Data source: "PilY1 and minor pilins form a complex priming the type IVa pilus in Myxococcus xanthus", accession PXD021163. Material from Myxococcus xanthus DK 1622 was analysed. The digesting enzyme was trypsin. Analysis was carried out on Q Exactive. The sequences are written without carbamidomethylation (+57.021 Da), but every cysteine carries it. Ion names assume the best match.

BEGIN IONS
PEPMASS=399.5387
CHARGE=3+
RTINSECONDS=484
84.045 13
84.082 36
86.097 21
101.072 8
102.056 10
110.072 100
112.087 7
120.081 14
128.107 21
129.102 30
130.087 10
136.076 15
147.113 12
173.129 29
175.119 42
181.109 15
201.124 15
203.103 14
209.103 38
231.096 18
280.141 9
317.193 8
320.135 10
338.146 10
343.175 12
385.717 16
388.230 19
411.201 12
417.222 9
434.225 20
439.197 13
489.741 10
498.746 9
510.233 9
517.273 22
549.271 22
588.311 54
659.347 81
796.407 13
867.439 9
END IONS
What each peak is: y_1 +R at 175.119, y_3 +AA at 317.193, y_4 +A at 388.230, y_5 +E at 517.273, y_6 +A at 588.311, y_7 +A at 659.347, y_8 +H at 796.407, y_9 +A at 867.439, y_9^2 at 434.225, y_10^2 +E at 498.746, y_11^2 +T at 549.271, b_2 +VT at 201.124, y_10-18^2 at 489.741, a_2 at 173.129, internal-AH-28 at 181.109, internal-TE-28 at 203.103, internal-AH at 209.103, internal-TE at 231.096, internal-AHA at 280.141, internal-EAH-18 at 320.135, internal-EAH at 338.146, internal-TEAH at 439.197, immonium E-18 at 84.045, immonium E at 102.056, immonium H at 110.072, immonium R-17 at 112.087
Candidates, best first:
* VTEAHAAEAAAR: confident
Modifications: none; Formula: C49H81N17O18; Precursor mass error: -0.2 ppm; Explained intensity: 73%; Backbone bonds with an ion: 10 of 11; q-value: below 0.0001; Protein match: Lipoprotein (MXAN_7351, Q1CVW4); Residues: 188-199; Stretches of unproven order: none